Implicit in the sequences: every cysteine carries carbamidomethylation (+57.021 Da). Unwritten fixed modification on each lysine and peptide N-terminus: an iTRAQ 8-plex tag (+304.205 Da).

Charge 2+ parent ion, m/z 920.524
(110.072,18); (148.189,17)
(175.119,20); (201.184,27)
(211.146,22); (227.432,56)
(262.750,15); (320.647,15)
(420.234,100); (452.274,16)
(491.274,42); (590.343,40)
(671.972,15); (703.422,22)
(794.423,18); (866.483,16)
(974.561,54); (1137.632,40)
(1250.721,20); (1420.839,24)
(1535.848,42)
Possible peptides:
- DAVIYPILVEFTR - very strong
Molecular formula: C80[13C]7H138N19[15N]O23
Monoisotopic mass: 1839.0449 Da
Bonds covered: 6 of 12
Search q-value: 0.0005
Measured neutral mass: 1839.033 Da
Residues the ladder does not order: P6-T12
Identified fragments:
y(1)	175.119
y(8)	974.561
y(9)	1137.632
y(10)	1250.721
y(12)	1420.839
b(1)	420.234
b(2)	491.274
b(3)	590.343
b(4)	703.422
b(5)	866.483

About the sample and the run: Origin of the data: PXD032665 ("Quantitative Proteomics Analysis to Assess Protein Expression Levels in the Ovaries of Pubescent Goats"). The sample was obtained from Capra hircus. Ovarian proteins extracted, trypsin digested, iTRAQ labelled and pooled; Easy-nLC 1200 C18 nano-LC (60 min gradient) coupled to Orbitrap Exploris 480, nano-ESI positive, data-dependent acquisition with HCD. Experimental condition: strain: Anhui white goat; material: ovary; itraq mix: prepubertal and pubertal ovaries. Cleavage enzyme: trypsin.